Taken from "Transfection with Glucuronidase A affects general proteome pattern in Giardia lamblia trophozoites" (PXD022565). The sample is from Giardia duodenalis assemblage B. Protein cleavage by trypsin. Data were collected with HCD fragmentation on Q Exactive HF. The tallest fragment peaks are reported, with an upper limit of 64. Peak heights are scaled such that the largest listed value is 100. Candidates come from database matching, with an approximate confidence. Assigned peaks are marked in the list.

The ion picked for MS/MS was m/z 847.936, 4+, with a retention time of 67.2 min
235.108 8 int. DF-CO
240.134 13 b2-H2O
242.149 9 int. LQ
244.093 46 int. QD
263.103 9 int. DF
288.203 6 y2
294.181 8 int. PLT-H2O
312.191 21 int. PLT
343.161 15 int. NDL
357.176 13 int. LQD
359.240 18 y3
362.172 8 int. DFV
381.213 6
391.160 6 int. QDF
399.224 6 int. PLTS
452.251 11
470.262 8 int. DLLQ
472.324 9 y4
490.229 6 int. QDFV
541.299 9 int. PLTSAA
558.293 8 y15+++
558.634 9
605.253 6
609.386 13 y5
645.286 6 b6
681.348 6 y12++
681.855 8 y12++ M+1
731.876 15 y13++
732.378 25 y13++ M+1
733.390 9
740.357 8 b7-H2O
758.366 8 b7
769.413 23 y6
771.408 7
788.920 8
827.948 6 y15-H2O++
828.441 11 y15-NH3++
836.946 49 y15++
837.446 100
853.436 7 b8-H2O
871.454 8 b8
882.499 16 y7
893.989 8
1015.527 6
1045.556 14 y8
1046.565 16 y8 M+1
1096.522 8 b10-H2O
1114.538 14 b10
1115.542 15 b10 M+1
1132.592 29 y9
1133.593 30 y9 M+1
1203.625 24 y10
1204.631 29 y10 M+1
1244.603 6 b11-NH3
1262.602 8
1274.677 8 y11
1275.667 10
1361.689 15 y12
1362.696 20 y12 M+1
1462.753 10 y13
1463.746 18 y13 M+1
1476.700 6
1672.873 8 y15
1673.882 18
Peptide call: EKTGNDLLQDFVDQIPLTSAASYLC(cam)HLAIR
Confidence: 99%
PTMs: carbamidomethylation on C25
Elemental formula: C149H238N40O48S
Matched intensity: 77%
Backbone bonds with an ion: 17 of 29
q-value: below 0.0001
Order not shown by the fragments: E1-D6, Q9-D10, F11-I15, P16-L17, I29-R30